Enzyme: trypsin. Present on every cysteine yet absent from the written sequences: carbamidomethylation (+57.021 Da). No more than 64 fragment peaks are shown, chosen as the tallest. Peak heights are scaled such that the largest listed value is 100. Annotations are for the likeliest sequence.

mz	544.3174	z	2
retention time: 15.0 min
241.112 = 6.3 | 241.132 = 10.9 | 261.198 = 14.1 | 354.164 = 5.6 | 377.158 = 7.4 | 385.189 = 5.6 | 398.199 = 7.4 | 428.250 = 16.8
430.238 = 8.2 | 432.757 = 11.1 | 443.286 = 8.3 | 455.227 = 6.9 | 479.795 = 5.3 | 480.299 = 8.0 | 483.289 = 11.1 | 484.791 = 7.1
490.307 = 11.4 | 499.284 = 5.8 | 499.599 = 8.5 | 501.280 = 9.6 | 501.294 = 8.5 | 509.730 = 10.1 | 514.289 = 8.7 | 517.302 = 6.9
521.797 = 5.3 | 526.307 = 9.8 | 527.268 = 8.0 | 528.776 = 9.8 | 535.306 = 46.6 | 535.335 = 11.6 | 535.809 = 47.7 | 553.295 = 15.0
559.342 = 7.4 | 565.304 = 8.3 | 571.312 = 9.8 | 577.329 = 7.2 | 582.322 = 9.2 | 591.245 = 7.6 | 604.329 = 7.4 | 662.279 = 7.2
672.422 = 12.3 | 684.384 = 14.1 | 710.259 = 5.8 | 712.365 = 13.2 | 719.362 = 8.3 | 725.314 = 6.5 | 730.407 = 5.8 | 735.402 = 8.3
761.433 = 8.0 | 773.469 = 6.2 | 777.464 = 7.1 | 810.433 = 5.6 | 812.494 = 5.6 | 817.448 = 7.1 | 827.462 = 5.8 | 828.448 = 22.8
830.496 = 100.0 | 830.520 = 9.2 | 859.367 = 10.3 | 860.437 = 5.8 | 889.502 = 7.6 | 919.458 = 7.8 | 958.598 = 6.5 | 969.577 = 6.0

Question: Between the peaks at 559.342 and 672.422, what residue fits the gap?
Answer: Measured gap 113.080 versus residue mass 113.084: a match to leucine or isoleucine (L/I).

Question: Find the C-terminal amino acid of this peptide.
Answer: K (lysine).

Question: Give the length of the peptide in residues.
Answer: Residues: 10.

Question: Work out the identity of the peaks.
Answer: y5 = 559.342 | y6 = 672.422 | y7 = 773.469 | y8 = 830.496 | y9 = 958.598 | y9++ = 479.795 | b8 = 828.448 | y8-H2O = 812.494 | b2-NH3 = 241.112 | b4-H2O = 398.199 | b6-H2O = 582.322 | b7-NH3 = 712.365 | b8-H2O = 810.433 | precursor-H2O++ = 535.306 | precursor-NH3++ = 535.809

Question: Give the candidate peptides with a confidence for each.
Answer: EKGTLAEVIK, confident, 99%

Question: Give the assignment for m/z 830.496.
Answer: The signal at m/z 830.496 corresponds to y8, namely the last 8 residues (GTLAEVIK), charge 1+.